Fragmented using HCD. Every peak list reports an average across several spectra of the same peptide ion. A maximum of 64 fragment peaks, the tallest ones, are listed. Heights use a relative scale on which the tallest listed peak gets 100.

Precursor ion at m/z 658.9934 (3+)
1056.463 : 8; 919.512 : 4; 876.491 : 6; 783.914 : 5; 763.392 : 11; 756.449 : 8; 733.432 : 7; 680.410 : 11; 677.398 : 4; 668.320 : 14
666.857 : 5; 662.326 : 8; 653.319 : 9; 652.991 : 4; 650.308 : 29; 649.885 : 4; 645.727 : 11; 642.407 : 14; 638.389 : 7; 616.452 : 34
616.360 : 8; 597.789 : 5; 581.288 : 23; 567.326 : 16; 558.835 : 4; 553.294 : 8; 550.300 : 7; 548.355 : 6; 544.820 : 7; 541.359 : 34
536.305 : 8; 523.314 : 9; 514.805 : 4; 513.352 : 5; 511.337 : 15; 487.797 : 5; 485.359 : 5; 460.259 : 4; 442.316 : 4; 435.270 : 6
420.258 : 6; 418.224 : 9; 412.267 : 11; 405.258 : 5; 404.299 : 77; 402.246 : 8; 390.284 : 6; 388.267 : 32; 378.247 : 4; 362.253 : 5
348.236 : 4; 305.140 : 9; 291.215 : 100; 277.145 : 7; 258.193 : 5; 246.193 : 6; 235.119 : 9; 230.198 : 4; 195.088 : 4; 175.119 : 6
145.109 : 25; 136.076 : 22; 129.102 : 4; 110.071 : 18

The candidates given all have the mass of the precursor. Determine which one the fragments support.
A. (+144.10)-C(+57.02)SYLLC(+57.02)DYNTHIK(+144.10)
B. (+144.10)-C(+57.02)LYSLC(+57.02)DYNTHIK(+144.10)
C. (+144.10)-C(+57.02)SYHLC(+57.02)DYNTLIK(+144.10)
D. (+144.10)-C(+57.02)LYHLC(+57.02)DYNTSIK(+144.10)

(+144.10)-C(+57.02)LYSLC(+57.02)DYNTHIK(+144.10) (B). Matched fragment ions of the b and y series: 11 for A, 13 for B, 3 for C and 5 for D.

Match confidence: 99%
Annotated peaks: y1 +K(+144.10) (291.215); y2 +I (404.299); y3 +H (541.359); y4 +T (642.407); y5 +N (756.449); y6 +Y (919.512); y6^2 (460.259); y8^2 +C(+57.02)D (597.789); b1 +(+144.10)-C(+57.02) (305.140); b2 +L (418.224); b3 +Y (581.288); b4 +S (668.320); b7 +LC(+57.02)D (1056.463); b4-18 (650.308); b5-18 (763.392); a1 (277.145); a3 (553.294); precursor-18^3 (652.991); precursor-17^3 (653.319); imm(H) (110.071); imm(Y) (136.076); tag ion (145.109)